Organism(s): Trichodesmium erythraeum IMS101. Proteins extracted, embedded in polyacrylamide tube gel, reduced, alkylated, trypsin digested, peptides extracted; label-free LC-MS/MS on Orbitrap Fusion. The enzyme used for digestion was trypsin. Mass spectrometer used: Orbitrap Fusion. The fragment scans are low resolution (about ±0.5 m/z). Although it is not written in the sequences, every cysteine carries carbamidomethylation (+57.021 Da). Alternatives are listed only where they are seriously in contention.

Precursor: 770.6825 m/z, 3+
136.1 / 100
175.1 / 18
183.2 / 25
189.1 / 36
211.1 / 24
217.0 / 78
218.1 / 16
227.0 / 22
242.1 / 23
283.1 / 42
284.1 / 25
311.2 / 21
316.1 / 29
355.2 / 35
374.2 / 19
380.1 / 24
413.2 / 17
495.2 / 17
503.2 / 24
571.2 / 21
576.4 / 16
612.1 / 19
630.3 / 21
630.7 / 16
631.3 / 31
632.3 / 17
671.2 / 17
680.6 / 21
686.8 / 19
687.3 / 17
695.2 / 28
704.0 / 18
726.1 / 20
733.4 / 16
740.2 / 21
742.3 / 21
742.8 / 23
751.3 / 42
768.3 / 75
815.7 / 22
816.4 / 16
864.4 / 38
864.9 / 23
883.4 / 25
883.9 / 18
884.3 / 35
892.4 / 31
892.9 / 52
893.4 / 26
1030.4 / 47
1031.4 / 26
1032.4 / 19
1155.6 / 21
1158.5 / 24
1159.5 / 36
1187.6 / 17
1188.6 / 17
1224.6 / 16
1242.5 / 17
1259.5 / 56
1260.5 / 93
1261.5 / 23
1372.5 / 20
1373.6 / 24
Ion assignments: y1 +R at 175.1 | y3 +AQ at 374.2 | y4 +E at 503.2 | y5 +Q at 631.3 | y5^2 at 316.1 | y6 +H at 768.3 | y7 +D at 883.4 | y8 +F at 1030.4 | y9 +Q at 1158.5 | y10 +T at 1259.5 | y10^2 at 630.3 | y11 +I at 1372.5 | y11^2 at 686.8 | y13^2 +EQ at 815.7 | y14^2 +P at 864.4 | y15^2 +G at 892.9 | b2 +SE at 217.0 | b3 +Y at 380.1 | y10-17 at 1242.5 | a2 at 189.1 | y14^3 or b10^2 at 576.4 | y12^2 or y6-17 at 751.3 | imm Y at 136.1 | y5 M+1 at 632.3 | y8 M+1 at 1031.4
Best candidate: SEYFGPEQITQFDHQEAQR
Confidence in the match: 99%
Precursor error: -4.0 ppm
Bonds covered: 15 of 18
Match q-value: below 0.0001
Organism: Trichodesmium erythraeum
Observed mass: 2309.026 Da